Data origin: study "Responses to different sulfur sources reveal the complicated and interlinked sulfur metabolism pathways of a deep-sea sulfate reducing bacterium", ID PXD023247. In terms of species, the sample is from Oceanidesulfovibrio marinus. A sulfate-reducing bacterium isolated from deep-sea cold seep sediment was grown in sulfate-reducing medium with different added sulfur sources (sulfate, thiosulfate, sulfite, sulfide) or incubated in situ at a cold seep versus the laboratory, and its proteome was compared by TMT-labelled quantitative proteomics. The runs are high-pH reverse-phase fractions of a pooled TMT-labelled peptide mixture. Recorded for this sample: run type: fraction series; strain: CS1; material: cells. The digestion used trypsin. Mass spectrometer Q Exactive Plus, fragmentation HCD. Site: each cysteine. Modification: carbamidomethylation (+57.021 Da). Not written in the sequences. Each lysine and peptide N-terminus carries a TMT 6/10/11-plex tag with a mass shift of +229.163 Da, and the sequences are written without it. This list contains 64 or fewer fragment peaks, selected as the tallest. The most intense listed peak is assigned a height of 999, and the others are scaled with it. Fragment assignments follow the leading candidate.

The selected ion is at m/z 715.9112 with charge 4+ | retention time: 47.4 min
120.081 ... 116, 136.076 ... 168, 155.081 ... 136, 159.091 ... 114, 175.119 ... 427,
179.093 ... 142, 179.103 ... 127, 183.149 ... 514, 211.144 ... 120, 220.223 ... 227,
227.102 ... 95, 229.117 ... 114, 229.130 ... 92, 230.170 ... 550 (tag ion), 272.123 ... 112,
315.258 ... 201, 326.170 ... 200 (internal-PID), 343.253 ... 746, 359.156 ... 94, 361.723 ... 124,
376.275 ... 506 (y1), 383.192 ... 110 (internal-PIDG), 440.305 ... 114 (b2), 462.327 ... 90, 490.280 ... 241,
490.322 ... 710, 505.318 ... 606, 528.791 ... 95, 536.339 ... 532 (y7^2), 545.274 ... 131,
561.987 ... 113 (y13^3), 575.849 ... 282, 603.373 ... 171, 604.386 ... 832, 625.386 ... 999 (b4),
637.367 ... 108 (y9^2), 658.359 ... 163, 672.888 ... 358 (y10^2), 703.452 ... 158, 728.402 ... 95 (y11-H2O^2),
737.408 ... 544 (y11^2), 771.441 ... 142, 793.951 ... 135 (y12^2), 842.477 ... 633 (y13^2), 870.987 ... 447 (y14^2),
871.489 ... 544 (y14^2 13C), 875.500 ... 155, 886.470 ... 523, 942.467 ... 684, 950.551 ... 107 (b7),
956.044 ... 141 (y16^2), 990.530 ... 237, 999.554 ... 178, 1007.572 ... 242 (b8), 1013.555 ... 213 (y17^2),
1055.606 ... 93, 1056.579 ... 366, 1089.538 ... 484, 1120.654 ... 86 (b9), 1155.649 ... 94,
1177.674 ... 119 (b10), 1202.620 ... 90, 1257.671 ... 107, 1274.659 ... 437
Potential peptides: {"PLGQPIDGLGPIEASDTRPVELK": "probable, 95%"}
Modified residues: only the fixed ones
Chemical formula: C122[13C]8H216N30[15N]2O39
Share of listed intensity explained: 39%
Bonds covered: 13 of 22
From protein: ATP synthase subunit alpha (atpA, A0A6P1ZNI9)
Position in protein: 110-132
Species: Oceanidesulfovibrio marinus
Neutral mass: 2859.616 Da
Specificity: one end was not made by the enzyme
Residues whose order the peaks leave open: P1-L2, G3-Q4, P5-I6, S15-D16, T17-L22